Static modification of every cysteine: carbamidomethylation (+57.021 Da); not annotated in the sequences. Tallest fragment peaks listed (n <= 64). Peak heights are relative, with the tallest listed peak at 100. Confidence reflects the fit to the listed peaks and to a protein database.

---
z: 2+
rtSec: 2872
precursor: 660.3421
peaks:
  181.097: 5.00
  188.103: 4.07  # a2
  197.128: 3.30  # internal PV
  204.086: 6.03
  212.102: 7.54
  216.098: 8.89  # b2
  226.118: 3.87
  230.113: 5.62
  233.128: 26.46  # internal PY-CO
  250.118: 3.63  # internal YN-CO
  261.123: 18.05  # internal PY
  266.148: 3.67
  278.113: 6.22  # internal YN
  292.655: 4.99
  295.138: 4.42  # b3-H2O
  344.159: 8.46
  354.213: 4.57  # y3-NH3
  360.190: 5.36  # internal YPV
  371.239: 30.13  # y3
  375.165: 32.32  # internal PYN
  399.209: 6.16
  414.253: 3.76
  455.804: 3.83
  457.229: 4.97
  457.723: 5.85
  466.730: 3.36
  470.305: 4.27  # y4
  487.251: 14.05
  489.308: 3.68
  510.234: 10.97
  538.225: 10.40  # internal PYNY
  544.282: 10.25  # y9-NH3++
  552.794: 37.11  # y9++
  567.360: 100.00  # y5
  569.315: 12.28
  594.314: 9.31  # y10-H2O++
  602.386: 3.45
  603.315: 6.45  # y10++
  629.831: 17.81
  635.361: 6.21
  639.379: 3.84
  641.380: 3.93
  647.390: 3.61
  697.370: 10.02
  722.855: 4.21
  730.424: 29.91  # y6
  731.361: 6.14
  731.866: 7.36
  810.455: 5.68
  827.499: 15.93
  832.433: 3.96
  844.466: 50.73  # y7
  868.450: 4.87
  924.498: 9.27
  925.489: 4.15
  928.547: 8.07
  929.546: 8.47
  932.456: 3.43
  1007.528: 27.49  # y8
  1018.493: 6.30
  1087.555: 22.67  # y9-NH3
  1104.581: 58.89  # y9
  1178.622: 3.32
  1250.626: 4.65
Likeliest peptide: [Carbamyl]-ATPYNYPVPVR (very high)
Formula: C61H90N16O17
Matched intensity: 67%
Protein's organism: Homo sapiens
Stretches of unproven order: P9-R11

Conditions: The sample is from Homo sapiens. Recorded for this sample: strain: BT-474; material: cultured breast cancer cells; extract: full proteome, hydrophilic strong anion exchange fractionation; fraction: 3. The protein sample was treated with trypsin for digestion. The peptide ions were fragmented by HCD.